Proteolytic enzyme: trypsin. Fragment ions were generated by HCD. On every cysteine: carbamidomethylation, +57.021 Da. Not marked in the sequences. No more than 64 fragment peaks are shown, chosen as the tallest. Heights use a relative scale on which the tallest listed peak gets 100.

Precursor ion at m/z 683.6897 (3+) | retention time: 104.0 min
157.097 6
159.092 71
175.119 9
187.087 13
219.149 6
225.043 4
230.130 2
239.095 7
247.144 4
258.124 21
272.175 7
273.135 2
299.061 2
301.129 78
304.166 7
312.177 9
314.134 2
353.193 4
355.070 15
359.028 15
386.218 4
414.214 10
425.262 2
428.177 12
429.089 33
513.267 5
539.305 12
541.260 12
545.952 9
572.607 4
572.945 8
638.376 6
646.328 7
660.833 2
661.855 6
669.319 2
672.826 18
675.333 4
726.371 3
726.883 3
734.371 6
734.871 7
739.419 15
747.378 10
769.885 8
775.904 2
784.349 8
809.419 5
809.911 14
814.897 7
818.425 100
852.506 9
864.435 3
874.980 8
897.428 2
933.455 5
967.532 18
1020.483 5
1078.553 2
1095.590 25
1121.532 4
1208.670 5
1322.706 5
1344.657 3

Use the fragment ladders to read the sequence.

With m/z 683.6897 and charge 3+, the precursor has a neutral mass of 2048.047 Da.

y ions in order from the C-terminus, measured from water plus a proton (19.018):
y1 175.119: +156.101 = R
y2 312.177: +137.058 = H
y3 425.262: +113.085 = L/I
y4 539.305: +114.043 = N
y5 638.376: +99.071 = V
y6 739.419: +101.043 = T
y7 852.506: +113.087 = L/I
y8 967.532: +115.026 = D
y9 1095.590: +128.058 = Q
y10 1208.670: +113.080 = L/I
y11 1322.706: +114.036 = N
Difference between MH+ and the last y ion: 726.35 = a gap, not read here

The b ions, taken from the N-terminus, build up from a proton (1.007):
b2 301.129: +300.122 = possibly H + Y, or N + W
b3 414.214: +113.085 = L/I

Between the cleavages of b 414.214 and y 1322.706, by the precursor mass: 313.14 = a gap, not read here

Putting the steps together: (300.122 Da)L(313.14 Da)NLQDLTVNLHR. This is not a full sequence. L stands for leucine or isoleucine, which have the same mass.

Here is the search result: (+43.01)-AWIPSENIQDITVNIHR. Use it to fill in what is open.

(+43.01)-AW weighs 300.122, for the gap of 300.122.
PSE weighs 313.127, for the gap of 313.14.
Whole peptide: calculated 2048.044 Da, measured 2048.047.

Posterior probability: 99%
Matched peaks:
159.092,immonium W
175.119,y1
273.135,a2
301.129,b2
312.177,y2
314.134,int. PSE
386.218,a3
414.214,b3
425.262,y3
428.177,int. PSEN
539.305,y4
541.260,int. PSENI
545.952,y14^3+
638.376,y5
661.855,y11^2+
669.319,int. PSENIQ
739.419,y6
809.419,y14-H2O^2+
809.911,y14-NH3^2+
818.425,y14^2+
852.506,y7
967.532,y8
1078.553,y9-NH3
1095.590,y9
1208.670,y10
1322.706,y11